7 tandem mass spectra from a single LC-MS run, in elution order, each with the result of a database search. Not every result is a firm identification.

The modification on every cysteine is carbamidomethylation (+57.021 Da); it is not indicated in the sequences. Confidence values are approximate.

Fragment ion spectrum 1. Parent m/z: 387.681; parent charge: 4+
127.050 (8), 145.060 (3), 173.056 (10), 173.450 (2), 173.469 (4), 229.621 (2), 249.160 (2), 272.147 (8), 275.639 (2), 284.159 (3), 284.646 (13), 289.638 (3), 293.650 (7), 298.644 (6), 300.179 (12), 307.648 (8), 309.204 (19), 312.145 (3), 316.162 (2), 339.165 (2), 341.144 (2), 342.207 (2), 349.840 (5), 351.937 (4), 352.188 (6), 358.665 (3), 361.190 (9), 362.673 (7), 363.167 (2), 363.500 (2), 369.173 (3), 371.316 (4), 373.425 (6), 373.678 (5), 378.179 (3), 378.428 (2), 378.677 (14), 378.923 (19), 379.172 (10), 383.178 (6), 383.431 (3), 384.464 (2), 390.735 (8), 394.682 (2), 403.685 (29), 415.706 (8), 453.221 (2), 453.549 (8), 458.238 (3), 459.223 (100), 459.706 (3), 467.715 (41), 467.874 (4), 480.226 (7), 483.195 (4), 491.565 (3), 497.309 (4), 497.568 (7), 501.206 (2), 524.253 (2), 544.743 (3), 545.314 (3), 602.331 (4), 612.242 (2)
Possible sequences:
1. GDGRDLQERGDSDK, very strong, 99%
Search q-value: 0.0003; From protein: Neural cell adhesion molecule L1 (L1cam, P11627); Taxon: Mus musculus; Neutral mass: 1546.695 Da
Peak identities:
m/z 339.165: y6(2+)
m/z 403.685: y7(2+)
m/z 467.715: y8(2+)
m/z 312.145: y8(3+)
m/z 524.253: y9(2+)
m/z 349.840: y9(3+)
m/z 459.223: y12(3+)
m/z 497.568: y13(3+)
m/z 373.425: y13(4+)
m/z 173.056: b2
m/z 501.206: b5
m/z 307.648: b6(2+)
m/z 467.874: b13(3+)
m/z 394.682: y7-18(2+)
m/z 483.195: b5-18
m/z 298.644: b6-18(2+)
m/z 362.673: b7-18(2+)
m/z 363.167: b7-17(2+)
m/z 145.060: a2
m/z 383.178: prec-18(4+)
m/z 373.678: y13(4+) iso1
m/z 383.431: prec-18(4+) iso1

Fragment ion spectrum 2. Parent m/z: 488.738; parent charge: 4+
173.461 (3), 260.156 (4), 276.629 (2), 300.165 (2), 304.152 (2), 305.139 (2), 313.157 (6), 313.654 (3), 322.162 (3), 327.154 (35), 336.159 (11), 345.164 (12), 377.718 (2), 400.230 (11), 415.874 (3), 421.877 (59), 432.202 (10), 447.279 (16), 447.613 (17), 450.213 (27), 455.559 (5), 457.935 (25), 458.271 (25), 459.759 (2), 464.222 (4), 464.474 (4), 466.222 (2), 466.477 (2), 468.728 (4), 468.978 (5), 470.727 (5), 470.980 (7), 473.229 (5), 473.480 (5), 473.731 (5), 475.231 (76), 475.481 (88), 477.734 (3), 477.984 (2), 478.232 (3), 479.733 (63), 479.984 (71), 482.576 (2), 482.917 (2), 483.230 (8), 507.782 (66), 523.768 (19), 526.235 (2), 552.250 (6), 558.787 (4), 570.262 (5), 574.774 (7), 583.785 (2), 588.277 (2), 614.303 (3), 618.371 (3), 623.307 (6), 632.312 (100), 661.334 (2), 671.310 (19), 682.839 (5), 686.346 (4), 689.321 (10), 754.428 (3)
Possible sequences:
1. ENRTSTPVRSPGGSTM(ox)MK, very weak, 30%
2. ENRTSTPVRSPGGSTMM(ox)K, very weak, 30%
Same sequence; the site is what is uncertain.
Neutral mass: 1950.923 Da
Peak identities for the leading candidate:
m/z 526.235: y4
m/z 583.785: y11(2+)
m/z 632.312: y12(2+)
m/z 421.877: y12(3+)
m/z 682.839: y13(2+)
m/z 455.559: y13(3+)
m/z 588.277: b5
m/z 689.321: b6
m/z 345.164: b6(2+)
m/z 574.774: y11-18(2+)
m/z 623.307: y12-18(2+)
m/z 483.230: b4-18
m/z 570.262: b5-18
m/z 671.310: b6-18
m/z 336.159: b6-18(2+)
m/z 661.334: b13-18(2+)

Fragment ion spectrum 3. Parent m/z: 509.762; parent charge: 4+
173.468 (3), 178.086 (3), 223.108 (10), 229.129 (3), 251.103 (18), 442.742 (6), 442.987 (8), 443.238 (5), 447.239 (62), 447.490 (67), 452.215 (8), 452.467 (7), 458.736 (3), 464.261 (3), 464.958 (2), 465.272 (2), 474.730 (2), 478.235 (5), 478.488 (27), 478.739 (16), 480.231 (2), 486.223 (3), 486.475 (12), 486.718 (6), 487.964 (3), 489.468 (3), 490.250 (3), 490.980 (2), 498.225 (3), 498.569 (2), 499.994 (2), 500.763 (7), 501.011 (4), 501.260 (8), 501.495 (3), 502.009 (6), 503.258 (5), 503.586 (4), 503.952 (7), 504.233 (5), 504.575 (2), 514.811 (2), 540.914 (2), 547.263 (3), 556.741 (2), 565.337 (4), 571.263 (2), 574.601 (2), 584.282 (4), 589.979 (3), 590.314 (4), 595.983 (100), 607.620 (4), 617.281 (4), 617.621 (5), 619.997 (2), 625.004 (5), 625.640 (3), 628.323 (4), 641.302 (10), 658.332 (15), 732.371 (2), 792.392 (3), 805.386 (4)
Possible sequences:
1. YSPESQSQTVLHPRPGPR, strong, 90%
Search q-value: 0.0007; From protein: Nuclear receptor corepressor 1 (Ncor1, Q60974); Taxon: Mus musculus; Neutral mass: 2035.019 Da
Peak identities:
m/z 465.272: y8(2+)
m/z 514.811: y9(2+)
m/z 565.337: y10(2+)
m/z 595.983: y16(3+)
m/z 447.239: y16(4+)
m/z 625.004: y17(3+)
m/z 251.103: b2
m/z 223.108: a2
m/z 447.490: y16(4+) iso1

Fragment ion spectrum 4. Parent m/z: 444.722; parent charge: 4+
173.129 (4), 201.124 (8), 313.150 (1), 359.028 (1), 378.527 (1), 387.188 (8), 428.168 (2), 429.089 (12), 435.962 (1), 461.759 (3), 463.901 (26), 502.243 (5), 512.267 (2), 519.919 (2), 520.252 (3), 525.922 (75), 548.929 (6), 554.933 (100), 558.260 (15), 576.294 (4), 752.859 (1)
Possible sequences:
1. ISADTHQFSVTERER, strong, 90%
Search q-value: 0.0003; From protein: Endoplasmic reticulum-Golgi intermediate compartment protein 2 (Ergic2, Q9CR89); Taxon: Mus musculus; Neutral mass: 1774.859 Da
Peak identities:
m/z 512.267: y8(2+)
m/z 576.294: y9(2+)
m/z 463.901: y11(3+)
m/z 752.859: y12(2+)
m/z 502.243: y12(3+)
m/z 525.922: y13(3+)
m/z 554.933: y14(3+)
m/z 201.124: b2
m/z 387.188: b4
m/z 313.150: b6(2+)
m/z 173.129: a2

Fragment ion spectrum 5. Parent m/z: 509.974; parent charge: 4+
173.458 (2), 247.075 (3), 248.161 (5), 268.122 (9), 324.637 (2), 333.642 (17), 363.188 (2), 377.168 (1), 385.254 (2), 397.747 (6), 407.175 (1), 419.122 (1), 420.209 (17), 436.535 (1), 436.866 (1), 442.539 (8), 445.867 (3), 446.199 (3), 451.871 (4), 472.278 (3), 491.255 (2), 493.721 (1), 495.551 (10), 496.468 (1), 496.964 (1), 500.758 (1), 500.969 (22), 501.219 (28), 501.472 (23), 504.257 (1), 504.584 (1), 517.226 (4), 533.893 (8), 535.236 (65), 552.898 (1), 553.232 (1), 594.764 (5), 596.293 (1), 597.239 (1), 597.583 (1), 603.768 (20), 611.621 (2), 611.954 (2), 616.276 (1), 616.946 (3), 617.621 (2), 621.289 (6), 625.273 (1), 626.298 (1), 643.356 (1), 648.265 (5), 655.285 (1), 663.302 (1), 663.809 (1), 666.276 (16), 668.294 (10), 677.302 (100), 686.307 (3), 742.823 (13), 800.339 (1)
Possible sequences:
1. EAAHSFQQHSTFMDGDTK, strong, 90%
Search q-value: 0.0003; Neutral mass: 2035.867 Da
Peak identities:
m/z 248.161: y2
m/z 363.188: y3
m/z 420.209: y4
m/z 535.236: y5
m/z 268.122: y5(2+)
m/z 666.276: y6
m/z 333.642: y6(2+)
m/z 407.175: y7(2+)
m/z 501.219: y9(2+)
m/z 686.307: b12(2+)
m/z 517.226: y5-18
m/z 648.265: y6-18
m/z 324.637: y6-18(2+)
m/z 625.273: b6-18
m/z 377.168: b7-18(2+)
m/z 603.768: b11-18(2+)
m/z 677.302: b12-18(2+)
m/z 742.823: b13-18(2+)
m/z 800.339: b14-18(2+)
m/z 247.075: int. MD
m/z 419.122: int. MDGD

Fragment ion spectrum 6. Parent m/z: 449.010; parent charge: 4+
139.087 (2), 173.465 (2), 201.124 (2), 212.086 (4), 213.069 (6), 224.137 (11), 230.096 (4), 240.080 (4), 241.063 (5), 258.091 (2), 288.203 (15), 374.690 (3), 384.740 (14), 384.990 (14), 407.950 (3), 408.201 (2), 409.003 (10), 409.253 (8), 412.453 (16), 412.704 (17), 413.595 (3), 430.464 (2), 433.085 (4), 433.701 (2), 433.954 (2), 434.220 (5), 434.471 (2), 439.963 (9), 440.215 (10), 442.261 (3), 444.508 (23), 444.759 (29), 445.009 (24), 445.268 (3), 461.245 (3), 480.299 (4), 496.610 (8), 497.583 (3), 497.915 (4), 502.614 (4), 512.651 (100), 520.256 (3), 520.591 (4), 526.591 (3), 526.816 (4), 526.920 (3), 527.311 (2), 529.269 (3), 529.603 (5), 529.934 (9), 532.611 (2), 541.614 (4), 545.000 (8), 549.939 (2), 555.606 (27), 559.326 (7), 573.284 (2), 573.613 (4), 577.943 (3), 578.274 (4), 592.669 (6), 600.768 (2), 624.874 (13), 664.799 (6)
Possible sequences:
1. CPPVTTVLIRRPDLR, moderate, 80%
Neutral mass: 1792.011 Da
Peak identities:
m/z 288.203: y2
m/z 413.595: y10(3+)
m/z 480.299: y12(3+)
m/z 512.651: y13(3+)
m/z 384.740: y13(4+)
m/z 545.000: y14(3+)
m/z 409.003: y14(4+)
m/z 258.091: b2
m/z 502.614: b13(3+)
m/z 240.080: b2-18
m/z 230.096: a2
m/z 444.508: prec-18(4+)
m/z 444.759: prec-17(4+)
m/z 384.990: y13(4+) iso1
m/z 409.253: y14(4+) iso1
m/z 445.009: prec-17(4+) iso1

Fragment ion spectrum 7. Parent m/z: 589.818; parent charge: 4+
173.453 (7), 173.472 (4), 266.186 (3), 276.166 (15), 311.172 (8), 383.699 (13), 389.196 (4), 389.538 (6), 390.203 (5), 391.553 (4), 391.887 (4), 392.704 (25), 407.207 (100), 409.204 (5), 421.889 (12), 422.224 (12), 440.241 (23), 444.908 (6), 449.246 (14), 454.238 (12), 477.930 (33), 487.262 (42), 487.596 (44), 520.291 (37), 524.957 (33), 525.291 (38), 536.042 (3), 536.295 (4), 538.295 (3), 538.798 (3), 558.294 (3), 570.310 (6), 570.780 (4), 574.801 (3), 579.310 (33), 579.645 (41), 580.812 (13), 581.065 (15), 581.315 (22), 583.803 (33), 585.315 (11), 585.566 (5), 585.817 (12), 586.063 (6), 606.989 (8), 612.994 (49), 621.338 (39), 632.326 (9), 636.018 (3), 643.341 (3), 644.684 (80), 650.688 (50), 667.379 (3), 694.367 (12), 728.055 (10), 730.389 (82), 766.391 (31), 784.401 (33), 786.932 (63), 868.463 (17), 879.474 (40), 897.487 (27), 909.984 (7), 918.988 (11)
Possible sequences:
1. GDRLPKPELCPPVLYTLMTR, very strong, 99%
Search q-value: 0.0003; From protein: Protein-tyrosine kinase 2-beta (Ptk2b, Q9QVP9); Taxon: Mus musculus; Neutral mass: 2355.243 Da
Peak identities:
m/z 276.166: y2
m/z 407.207: y3
m/z 520.291: y4
m/z 621.338: y5
m/z 311.172: y5(2+)
m/z 784.401: y6
m/z 392.704: y6(2+)
m/z 897.487: y7
m/z 449.246: y7(2+)
m/z 583.803: b10(2+)
m/z 389.538: b10(3+)
m/z 632.326: b11(2+)
m/z 421.889: b11(3+)
m/z 454.238: b12(3+)
m/z 730.389: b13(2+)
m/z 487.262: b13(3+)
m/z 786.932: b14(2+)
m/z 524.957: b14(3+)
m/z 868.463: b15(2+)
m/z 579.310: b15(3+)
m/z 918.988: b16(2+)
m/z 612.994: b16(3+)
m/z 650.688: b17(3+)
m/z 694.367: b18(3+)
m/z 728.055: b19(3+)
m/z 389.196: y3-18
m/z 766.391: y6-18
m/z 383.699: y6-18(2+)
m/z 879.474: y7-18
m/z 440.241: y7-18(2+)
m/z 538.798: y9-17(2+)
m/z 574.801: b10-18(2+)
m/z 909.984: b16-18(2+)
m/z 585.315: prec-18(4+)
m/z 585.566: prec-17(4+)
m/z 422.224: b11(3+) iso1
m/z 487.596: b13(3+) iso1
m/z 525.291: b14(3+) iso1
m/z 579.645: b15(3+) iso1
m/z 585.817: prec-17(4+) iso1
m/z 586.063: prec-17(4+) iso2

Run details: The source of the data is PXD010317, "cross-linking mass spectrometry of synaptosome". Organism(s): Mus musculus. Recorded for this sample: run type: fraction series; strain: C57BL/6; material: hippocampus; extract: synaptosome fraction; treatment: DSSO cross-linking; fraction: SCX fraction 19. Digestion of the proteins employed trypsin. Data were collected with CID fragmentation on LTQ Orbitrap Elite.